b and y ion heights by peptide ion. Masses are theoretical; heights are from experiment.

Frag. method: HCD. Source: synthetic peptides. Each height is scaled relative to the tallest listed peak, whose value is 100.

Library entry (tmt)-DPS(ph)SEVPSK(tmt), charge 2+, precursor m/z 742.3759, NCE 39
(345.197 100%) b1
(376.276 20%) y1
(442.250 3%) b2
(463.308 6%) y2
(560.361 77%) y3
(659.429 11%) y4
(788.472 2%) y5
(825.323 1%) b5
(875.504 4%) y6

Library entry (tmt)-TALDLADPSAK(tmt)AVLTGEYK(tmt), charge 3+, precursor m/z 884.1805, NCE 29
(331.218 4%) b1
(376.276 6%) y1
(402.255 4%) b2
(515.339 3%) b3
(539.339 4%) y2
(630.366 13%) b4
(725.403 5%) y4
(733.953 2%) y9^2+
(743.450 4%) b5
(769.471 2%) y10^2+
(771.451 6%) b11^2+
(806.969 8%) b12^2+
(814.487 3%) b6
(826.451 7%) y5
(856.503 9%) b13^2+
(861.514 100%) y12^2+
(913.045 6%) b14^2+
(919.027 2%) y13^2+
(929.514 56%) b7
(939.535 8%) y6
(954.546 3%) y14^2+
(963.569 3%) b15^2+
(1011.088 8%) y15^2+
(1038.603 3%) y7
(1056.601 3%) b17^2+
(1068.601 3%) y16^2+
(1109.640 4%) y8
(1125.143 2%) y17^2+
(1138.133 1%) b18^2+
(1160.662 4%) y18^2+

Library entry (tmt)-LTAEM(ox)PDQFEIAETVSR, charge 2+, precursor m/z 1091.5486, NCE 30
(175.119 21%) y1
(262.151 7%) y2
(343.254 71%) b1
(361.219 7%) y3
(444.302 50%) b2
(462.267 36%) y4
(515.339 36%) b3
(591.310 7%) y5
(644.382 100%) b4
(662.347 21%) y6
(775.431 29%) y7
(791.417 36%) b5
(904.473 14%) y8
(1003.497 21%) b7
(1051.542 43%) y9
(1179.600 71%) y10
(1391.680 86%) y12
(1407.666 7%) b10
(1538.716 7%) y13